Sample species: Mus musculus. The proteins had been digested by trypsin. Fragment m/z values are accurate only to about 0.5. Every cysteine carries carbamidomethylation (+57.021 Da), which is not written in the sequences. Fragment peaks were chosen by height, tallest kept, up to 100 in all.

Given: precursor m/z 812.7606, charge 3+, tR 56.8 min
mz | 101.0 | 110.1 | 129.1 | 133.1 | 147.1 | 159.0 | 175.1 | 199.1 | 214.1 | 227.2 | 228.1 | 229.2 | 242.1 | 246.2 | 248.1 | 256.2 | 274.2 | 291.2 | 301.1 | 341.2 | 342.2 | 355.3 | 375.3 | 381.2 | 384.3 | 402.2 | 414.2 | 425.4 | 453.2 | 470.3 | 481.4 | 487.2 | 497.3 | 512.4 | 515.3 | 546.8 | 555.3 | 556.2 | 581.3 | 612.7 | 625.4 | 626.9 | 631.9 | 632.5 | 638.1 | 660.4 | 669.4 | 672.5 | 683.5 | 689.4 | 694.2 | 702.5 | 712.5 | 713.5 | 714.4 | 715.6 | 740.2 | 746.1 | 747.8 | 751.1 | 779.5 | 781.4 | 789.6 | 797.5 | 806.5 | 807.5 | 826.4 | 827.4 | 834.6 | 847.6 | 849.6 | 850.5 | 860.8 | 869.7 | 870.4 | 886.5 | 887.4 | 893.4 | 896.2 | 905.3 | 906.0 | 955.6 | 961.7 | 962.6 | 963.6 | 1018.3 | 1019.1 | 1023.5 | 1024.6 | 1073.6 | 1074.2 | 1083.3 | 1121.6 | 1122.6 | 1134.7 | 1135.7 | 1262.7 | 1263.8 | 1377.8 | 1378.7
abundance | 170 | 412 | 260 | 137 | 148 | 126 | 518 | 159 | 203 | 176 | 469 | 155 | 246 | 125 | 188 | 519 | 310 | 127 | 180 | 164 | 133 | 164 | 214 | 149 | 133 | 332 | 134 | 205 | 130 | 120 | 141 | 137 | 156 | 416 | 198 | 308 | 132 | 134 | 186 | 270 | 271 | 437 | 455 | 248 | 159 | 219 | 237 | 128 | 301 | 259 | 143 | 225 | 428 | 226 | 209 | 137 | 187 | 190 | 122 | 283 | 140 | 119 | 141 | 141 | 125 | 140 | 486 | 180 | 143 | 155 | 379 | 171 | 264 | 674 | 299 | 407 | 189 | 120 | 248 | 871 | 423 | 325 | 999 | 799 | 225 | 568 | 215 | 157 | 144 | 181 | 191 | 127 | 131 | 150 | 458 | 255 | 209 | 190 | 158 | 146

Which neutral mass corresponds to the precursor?
M = (m/z − 1.00728) × 3 = 2435.260 Da.

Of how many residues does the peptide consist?
Length: 22 residues.

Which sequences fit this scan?
SSVQLLASCIDKGDLHSLHSLR [very strong]

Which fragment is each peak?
{"110.1": "H immonium", "147.1": "a2+", "175.1": "y1+ or b2+", "246.2": "a3+", "256.2": "b3-H2O+", "274.2": "b3+", "375.3": "y3+", "384.3": "b4-H2O+", "402.2": "b4+", "425.4": "y7++", "497.3": "b5-H2O+", "512.4": "y4+", "515.3": "b5+", "625.4": "y5+", "631.9": "y11++", "689.4": "y12++", "712.5": "y6+", "713.5": "y6+ M+1", "746.1": "y13++", "826.4": "y14++", "849.6": "y7+", "850.5": "y7+ M+1", "869.7": "y15++", "905.3": "y16++", "961.7": "y17++", "962.6": "y8+", "963.6": "y8+ M+1", "1018.3": "y18++", "1122.6": "b21-H2O++ or y20-H2O++", "1134.7": "y10+", "1135.7": "y10+ M+1", "1262.7": "y11+", "1263.8": "y11+ M+1", "1377.8": "y12+", "1378.7": "y12+ M+1"}

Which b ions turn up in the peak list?
b3, b4 and b5.

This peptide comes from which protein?
Xin actin-binding repeat-containing protein 1 (Xirp1, O70373), residues 928 to 949.

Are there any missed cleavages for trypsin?
Missed cleavages: 1; C-terminal to K12.

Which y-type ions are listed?
y3, y4, y5, y6, y7, y8, y10, y11, y12, y13, y14, y15, y16, y17 and y18.